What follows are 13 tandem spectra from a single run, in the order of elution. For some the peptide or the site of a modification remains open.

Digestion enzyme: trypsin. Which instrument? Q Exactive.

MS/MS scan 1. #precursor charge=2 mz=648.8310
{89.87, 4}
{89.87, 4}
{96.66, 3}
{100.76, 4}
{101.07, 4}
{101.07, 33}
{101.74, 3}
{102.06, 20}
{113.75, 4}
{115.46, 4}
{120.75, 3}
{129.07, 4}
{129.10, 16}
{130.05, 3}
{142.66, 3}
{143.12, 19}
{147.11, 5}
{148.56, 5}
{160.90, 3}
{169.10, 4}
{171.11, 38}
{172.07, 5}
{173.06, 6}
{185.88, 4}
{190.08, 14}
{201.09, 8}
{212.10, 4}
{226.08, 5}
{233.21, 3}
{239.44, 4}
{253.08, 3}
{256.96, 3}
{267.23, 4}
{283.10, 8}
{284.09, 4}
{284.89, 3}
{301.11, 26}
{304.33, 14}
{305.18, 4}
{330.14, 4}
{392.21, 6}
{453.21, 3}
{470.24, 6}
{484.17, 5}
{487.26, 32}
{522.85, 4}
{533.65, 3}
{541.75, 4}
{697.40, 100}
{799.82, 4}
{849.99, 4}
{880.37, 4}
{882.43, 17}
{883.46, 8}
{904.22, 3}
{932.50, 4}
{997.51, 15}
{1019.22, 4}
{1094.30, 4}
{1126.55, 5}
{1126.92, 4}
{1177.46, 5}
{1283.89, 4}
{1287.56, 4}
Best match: unknown

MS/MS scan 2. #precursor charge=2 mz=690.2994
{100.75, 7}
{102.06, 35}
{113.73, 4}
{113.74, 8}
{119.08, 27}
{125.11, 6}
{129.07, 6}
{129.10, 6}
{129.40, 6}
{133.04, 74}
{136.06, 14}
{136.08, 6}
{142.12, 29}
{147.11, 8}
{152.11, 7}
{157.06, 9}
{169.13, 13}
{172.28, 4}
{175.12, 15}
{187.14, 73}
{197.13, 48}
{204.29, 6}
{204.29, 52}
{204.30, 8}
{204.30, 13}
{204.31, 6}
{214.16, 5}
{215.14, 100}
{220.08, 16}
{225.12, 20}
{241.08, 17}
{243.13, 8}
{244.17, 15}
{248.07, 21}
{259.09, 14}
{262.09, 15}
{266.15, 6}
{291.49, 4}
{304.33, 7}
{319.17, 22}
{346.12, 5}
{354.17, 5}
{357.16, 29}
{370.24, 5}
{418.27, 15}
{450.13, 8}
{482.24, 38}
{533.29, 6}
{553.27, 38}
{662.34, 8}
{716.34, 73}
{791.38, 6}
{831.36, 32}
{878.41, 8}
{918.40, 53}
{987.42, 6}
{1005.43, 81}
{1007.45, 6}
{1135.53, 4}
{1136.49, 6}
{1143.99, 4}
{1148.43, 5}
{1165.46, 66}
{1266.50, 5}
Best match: LTC[+57.0215]SSDYAYGSR, 75%
Peak assignments: 133.04 = Imm-C(cam), 136.08 = Imm-Y, 175.12 = y1+, 187.14 = a2+, 197.13 = b2-H2O+, 215.14 = b2+, 220.08 = int C[+57.0215]S-CO, 248.07 = int C[+57.0215]S, 262.09 = int TC[+57.0215], 319.17 = y3+, 357.16 = b3-H2O+, 450.13 = int C[+57.0215]SSD, 482.24 = y4+, 553.27 = y5+, 716.34 = y6+, 831.36 = y7+, 918.40 = y8+, 987.42 = y9-H2O+, 1005.43 = y9+, 1148.43 = y10-NH3+, 1165.46 = y10+, 1266.50 = y11+

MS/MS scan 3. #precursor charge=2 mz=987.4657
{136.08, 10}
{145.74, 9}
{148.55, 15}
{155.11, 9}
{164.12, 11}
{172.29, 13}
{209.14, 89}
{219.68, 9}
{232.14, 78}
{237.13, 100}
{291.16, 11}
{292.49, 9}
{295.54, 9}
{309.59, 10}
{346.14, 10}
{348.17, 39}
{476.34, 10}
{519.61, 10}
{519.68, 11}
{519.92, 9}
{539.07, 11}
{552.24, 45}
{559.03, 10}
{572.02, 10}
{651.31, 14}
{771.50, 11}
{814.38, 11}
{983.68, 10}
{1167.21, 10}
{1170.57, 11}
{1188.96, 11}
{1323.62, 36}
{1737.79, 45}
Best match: no confident match

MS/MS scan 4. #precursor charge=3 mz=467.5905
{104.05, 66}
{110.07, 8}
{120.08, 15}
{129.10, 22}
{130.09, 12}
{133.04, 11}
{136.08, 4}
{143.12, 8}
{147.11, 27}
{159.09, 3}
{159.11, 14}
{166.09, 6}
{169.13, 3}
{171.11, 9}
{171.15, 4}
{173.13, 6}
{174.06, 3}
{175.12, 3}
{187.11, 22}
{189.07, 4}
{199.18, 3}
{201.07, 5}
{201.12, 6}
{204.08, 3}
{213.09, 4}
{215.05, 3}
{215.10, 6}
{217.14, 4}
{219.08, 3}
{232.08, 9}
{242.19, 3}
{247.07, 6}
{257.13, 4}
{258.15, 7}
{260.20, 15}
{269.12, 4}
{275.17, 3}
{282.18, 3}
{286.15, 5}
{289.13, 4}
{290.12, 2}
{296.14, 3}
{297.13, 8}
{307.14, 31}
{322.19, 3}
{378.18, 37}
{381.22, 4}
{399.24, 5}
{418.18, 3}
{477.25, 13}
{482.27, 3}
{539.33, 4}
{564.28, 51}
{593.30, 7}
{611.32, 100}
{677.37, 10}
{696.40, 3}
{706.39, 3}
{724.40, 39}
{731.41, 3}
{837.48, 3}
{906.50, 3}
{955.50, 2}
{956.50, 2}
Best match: ERIPDILNAAC[+57.0215]K picked at isotope +1, 90%
Elemental formula: C59H102N18O19S; Backbone bonds with an ion: 8 of 11; Order not shown by the fragments: E1-R2, P4-D5, N8-A9
Peak assignments: 129.10 = y1-H2O+, 130.09 = y1-NH3+, 133.04 = Imm-C(cam), 147.11 = y1+, 204.08 = int AC[+57.0215]-CO, 213.09 = int PD, 232.08 = int AC[+57.0215], 269.12 = b2-NH3+, 286.15 = b2+, 289.13 = y2-H2O+, 290.12 = y2-NH3+, 307.14 = y2+, 378.18 = y3+, 381.22 = b3-H2O+, 399.24 = b3+, 482.27 = int RIPD, 593.30 = b5-H2O+, 611.32 = b5+, 696.40 = a6+, 706.39 = b6-H2O+, 724.40 = b6+, 837.48 = b7+

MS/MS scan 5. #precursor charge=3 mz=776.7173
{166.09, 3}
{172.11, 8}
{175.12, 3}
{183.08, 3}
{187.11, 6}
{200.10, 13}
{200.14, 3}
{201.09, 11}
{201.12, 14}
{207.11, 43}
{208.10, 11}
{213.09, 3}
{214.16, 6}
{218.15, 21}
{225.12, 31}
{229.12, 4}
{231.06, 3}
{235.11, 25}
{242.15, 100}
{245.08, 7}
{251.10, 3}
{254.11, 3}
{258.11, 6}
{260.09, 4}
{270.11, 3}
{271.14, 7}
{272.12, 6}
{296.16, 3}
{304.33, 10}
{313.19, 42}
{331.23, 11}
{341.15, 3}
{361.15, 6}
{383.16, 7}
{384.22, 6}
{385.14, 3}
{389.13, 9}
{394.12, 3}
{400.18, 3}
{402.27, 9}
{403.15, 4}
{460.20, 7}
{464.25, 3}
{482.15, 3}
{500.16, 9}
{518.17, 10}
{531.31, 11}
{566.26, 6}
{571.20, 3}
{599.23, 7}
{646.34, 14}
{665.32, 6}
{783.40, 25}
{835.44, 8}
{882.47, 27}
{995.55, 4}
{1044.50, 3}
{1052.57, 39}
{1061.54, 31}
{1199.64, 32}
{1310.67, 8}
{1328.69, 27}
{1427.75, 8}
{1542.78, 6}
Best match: IQAAEGTDDVEFGIVHDEALAK, 99%
Elemental formula: C101H158N26O37; Backbone bonds with an ion: 16 of 21; Peptide ends: one end was not made by the enzyme; Order not shown by the fragments: I1-Q2, E5-D8, A21-K22
Peak assignments: 172.11 = int QA-CO, 183.08 = int AE-H2O, 200.10 = int QA, 200.14 = y2-H2O+, 201.09 = int AE, 201.12 = y2-NH3+, 214.16 = a2+, 218.15 = y2+, 225.12 = b2-NH3+, 229.12 = int VE, 231.06 = int DD, 242.15 = b2+, 245.08 = int DE, 254.11 = int AAE-H2O, 258.11 = int AEG, 271.14 = int QAA, 272.12 = int AAE, 296.16 = b3-NH3+, 313.19 = b3+, 331.23 = y3+, 384.22 = b4+, 389.13 = int GTDD, 400.18 = int QAAE, 402.27 = y4+, 403.15 = int EGTD, 531.31 = y5+, 646.34 = y6+, 783.40 = y7+, 882.47 = y8+, 995.55 = y9+, 1052.57 = y10+, 1199.64 = y11+, 1310.67 = y12-H2O+, 1328.69 = y12+, 1427.75 = y13+, 1542.78 = y14+

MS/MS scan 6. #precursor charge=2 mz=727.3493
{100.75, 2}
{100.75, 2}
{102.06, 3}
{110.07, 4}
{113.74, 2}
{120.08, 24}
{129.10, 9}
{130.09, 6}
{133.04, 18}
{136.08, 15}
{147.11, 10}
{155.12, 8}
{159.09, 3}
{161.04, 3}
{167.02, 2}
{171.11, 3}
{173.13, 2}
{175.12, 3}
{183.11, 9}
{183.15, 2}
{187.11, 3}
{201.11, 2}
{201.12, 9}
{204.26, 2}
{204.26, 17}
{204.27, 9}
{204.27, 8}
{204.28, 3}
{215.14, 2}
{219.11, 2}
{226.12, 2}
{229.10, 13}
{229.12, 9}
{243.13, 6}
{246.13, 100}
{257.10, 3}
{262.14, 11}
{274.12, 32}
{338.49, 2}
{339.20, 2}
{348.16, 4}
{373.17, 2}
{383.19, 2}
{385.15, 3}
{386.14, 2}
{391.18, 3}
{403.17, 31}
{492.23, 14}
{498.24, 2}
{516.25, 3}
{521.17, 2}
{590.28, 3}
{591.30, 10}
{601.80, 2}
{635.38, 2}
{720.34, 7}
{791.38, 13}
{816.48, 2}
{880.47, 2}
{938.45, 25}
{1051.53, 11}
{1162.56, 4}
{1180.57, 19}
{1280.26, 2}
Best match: none found

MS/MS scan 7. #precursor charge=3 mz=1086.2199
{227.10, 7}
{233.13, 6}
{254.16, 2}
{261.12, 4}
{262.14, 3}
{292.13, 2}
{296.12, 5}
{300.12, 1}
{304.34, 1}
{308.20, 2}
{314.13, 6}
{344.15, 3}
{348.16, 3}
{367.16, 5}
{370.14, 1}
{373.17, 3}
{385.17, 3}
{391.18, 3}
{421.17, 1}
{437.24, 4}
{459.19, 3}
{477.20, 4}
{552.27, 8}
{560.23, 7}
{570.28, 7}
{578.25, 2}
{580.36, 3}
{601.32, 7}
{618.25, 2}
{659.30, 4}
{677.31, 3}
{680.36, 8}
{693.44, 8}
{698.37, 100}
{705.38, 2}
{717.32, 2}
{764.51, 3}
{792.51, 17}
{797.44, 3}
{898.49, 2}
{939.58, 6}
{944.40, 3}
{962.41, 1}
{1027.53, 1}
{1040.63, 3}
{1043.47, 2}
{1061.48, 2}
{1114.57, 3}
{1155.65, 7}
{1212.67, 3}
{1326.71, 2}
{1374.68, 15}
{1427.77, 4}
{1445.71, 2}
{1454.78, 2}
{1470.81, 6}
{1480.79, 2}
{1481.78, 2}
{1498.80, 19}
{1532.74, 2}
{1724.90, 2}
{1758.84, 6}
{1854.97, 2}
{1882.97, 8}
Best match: no peptide assigned

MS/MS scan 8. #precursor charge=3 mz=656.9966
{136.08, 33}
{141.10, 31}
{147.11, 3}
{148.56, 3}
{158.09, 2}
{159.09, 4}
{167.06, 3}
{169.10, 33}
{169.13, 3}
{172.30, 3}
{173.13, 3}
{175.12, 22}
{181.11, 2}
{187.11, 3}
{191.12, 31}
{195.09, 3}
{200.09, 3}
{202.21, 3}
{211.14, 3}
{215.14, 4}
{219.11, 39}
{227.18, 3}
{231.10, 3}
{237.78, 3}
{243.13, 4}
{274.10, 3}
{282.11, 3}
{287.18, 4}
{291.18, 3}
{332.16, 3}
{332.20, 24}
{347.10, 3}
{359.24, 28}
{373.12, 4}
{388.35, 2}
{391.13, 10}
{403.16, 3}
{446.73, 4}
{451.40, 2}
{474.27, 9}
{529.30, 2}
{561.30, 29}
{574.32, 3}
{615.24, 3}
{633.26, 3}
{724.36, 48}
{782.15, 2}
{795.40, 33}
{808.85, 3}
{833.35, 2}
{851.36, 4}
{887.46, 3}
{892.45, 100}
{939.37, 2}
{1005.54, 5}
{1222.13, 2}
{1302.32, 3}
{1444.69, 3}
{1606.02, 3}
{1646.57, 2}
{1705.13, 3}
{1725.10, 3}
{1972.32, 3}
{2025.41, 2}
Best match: AFLLEC[+57.0215]TELPAYSDAIR, 75%
Peak assignments: 136.08 = Imm-Y, 141.10 = int PA-CO, 158.09 = y1-NH3+, 169.10 = int PA, 175.12 = y1+, 191.12 = a2+, 211.14 = int LP, 215.14 = int LE-CO, 219.11 = b2+, 227.18 = int LL, 231.10 = int TE, 243.13 = int LE, 274.10 = int SDA, 332.16 = int PAY, 332.20 = b3+, 359.24 = y3+, 373.12 = int EC[+57.0215]T-H2O, 391.13 = int EC[+57.0215]T, 403.16 = int LEC[+57.0215], 446.73 = y8++, 474.27 = y4+, 561.30 = y5+, 574.32 = b5+, 724.36 = y6+, 795.40 = y7+, 892.45 = y8+, 1005.54 = y9+

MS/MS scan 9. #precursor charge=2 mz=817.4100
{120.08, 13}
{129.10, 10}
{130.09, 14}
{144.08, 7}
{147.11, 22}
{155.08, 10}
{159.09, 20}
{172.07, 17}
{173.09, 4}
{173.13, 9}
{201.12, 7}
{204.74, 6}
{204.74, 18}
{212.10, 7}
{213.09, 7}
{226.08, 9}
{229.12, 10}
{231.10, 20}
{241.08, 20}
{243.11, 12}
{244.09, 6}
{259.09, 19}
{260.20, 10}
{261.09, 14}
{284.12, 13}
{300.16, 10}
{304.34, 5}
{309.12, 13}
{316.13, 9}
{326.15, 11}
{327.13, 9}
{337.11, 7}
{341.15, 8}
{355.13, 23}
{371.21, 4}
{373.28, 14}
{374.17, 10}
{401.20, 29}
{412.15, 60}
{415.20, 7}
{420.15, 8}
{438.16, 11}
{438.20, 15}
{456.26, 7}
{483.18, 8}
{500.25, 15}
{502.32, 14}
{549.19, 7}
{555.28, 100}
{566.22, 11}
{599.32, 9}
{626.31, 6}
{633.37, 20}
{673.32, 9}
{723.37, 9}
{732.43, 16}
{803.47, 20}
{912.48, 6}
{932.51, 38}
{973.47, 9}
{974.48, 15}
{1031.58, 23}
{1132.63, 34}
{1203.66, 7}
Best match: EENGATVEAVMELIK picked at isotope +1, 99%
Elemental formula: C69H117N17O26S; Backbone bonds with an ion: 12 of 14; Order not shown by the fragments: N3-G4
Peak assignments: 129.10 = y1-H2O+, 130.09 = y1-NH3+, 144.08 = int NG-CO, 147.11 = y1+, 155.08 = int AT-H2O, 172.07 = int NG, 173.09 = int AT, 173.13 = int TV-CO, 201.12 = int TV, 226.08 = int EN-H2O, 229.12 = int VE, 231.10 = a2+, 241.08 = b2-H2O+, 243.11 = int NGA, 244.09 = int EN, 259.09 = b2+, 260.20 = y2+, 261.09 = int ME, 300.16 = int VEA, 355.13 = b3-H2O+, 373.28 = y3+, 374.17 = int MEL, 401.20 = int ATVE, 412.15 = b4-H2O+, 483.18 = b5-H2O+, 502.32 = y4+, 633.37 = y5+, 732.43 = y6+, 803.47 = y7+, 932.51 = y8+, 1031.58 = y9+, 1132.63 = y10+, 1203.66 = y11+

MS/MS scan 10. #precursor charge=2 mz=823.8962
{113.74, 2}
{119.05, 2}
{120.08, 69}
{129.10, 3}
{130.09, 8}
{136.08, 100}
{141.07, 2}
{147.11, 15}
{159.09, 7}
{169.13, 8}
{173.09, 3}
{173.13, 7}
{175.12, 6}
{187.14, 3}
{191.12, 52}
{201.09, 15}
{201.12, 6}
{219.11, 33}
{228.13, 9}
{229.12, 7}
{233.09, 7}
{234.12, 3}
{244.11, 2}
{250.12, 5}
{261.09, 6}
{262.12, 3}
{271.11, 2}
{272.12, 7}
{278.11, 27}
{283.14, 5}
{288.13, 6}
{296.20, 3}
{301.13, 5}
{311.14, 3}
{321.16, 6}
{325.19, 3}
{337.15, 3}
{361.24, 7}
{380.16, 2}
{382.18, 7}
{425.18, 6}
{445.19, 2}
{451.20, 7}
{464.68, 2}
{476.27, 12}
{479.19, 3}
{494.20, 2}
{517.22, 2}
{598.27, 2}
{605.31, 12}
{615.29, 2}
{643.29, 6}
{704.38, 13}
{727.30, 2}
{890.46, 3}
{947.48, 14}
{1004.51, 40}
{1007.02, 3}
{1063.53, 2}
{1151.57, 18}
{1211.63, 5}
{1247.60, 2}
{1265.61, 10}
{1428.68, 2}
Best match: AFYNFGGWVEDTIK, 75%
Peak assignments: 120.08 = Imm-F, 129.10 = y1-H2O+, 130.09 = y1-NH3+, 136.08 = Imm-Y, 147.11 = y1+, 159.09 = Imm-W, 191.12 = a2+, 201.12 = int VE-CO, 219.11 = b2+, 229.12 = int VE, 234.12 = int NF-CO, 244.11 = int GW, 250.12 = int YN-CO, 262.12 = int NF, 278.11 = int YN, 283.14 = int FY-CO, 301.13 = int GGW, 311.14 = int FY, 361.24 = y3+, 382.18 = b3+, 425.18 = int FYN, 445.19 = int VEDT, 476.27 = y4+, 479.19 = b4-NH3+, 605.31 = y5+, 615.29 = a5+, 643.29 = b5+, 704.38 = y6+, 890.46 = y7+, 947.48 = y8+, 1004.51 = y9+, 1151.57 = y10+, 1247.60 = y11-H2O+, 1265.61 = y11+, 1428.68 = y12+

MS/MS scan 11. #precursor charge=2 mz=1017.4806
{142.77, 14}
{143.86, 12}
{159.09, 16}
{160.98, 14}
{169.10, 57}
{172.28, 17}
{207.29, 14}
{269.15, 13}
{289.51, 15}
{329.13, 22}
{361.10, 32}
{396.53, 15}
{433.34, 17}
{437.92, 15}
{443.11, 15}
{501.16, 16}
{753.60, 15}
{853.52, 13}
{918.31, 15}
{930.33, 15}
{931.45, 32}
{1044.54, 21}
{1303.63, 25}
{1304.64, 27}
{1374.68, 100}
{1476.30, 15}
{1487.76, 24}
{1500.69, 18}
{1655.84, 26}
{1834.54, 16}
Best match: MSC[+57.0215]PAIAQMLSTELYYR, 90%
Elemental formula: C88H140N22O27S3; Backbone bonds with an ion: 6 of 16; Peptide ends: one end was not made by the enzyme; Order not shown by the fragments: M1-C3, P4-A5, Q8-M9, S11-R17
Peak assignments: 329.13 = int C[+57.0215]PA, 361.10 = b3-H2O+, 931.45 = y7+, 1044.54 = y8+, 1303.63 = y10+, 1304.64 = y10+ iso1, 1374.68 = y11+, 1487.76 = y12+, 1655.84 = y14+

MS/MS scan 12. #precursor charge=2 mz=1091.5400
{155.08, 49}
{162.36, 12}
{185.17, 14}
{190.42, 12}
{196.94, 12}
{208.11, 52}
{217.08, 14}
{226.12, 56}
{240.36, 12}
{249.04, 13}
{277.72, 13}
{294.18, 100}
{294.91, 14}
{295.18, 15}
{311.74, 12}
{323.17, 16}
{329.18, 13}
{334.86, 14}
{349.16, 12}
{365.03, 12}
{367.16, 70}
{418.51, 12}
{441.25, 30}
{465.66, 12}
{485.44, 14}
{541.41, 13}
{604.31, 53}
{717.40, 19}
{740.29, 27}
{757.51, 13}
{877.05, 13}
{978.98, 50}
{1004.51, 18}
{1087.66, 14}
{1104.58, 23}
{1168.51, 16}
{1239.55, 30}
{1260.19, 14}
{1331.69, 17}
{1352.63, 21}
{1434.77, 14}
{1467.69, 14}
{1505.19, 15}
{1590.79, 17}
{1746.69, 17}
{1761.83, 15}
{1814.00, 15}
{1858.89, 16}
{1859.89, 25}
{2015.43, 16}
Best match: GPAPPGDGSNDIVSEALYFFK picked at isotope +1, 80% / GPAPPGDGSN[+0.9840]DIVSEALYFFK, 10%
The 1 Da shift has two readings: isotope or deamidation.
Peak assignments for the first candidate: 155.08 = b2+, 208.11 = b3-H2O+, 226.12 = b3+, 294.18 = y2+, 295.18 = a4+, 323.17 = b4+, 367.16 = int PPGD, 441.25 = y3+, 604.31 = y4+, 717.40 = y5+, 1004.51 = y8+, 1331.69 = y11+, 1761.83 = y16+, 1858.89 = y17+, 1859.89 = y17+ iso1

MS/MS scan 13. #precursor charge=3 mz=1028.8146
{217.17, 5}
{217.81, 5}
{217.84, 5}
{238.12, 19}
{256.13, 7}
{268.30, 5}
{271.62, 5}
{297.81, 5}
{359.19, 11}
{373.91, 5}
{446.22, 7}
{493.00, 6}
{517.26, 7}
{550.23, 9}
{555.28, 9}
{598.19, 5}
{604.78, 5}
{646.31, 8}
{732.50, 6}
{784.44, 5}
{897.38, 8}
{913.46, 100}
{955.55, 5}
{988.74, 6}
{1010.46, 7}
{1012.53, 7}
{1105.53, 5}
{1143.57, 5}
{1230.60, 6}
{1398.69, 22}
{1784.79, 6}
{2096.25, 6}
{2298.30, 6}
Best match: NASNYFAEIEQSAFNPASMVPGIEASPDK, 40%
Peak assignments: 238.12 = int PAS-H2O, 256.13 = int PAS, 359.19 = y3+, 446.22 = y4+, 517.26 = y5+, 550.23 = b5+, 555.28 = int PGIEAS, 646.31 = y6+, 897.38 = b8+, 913.46 = y9+, 1010.46 = b9+, 1012.53 = y10+, 1143.57 = y11+, 1230.60 = y12+, 1398.69 = y14+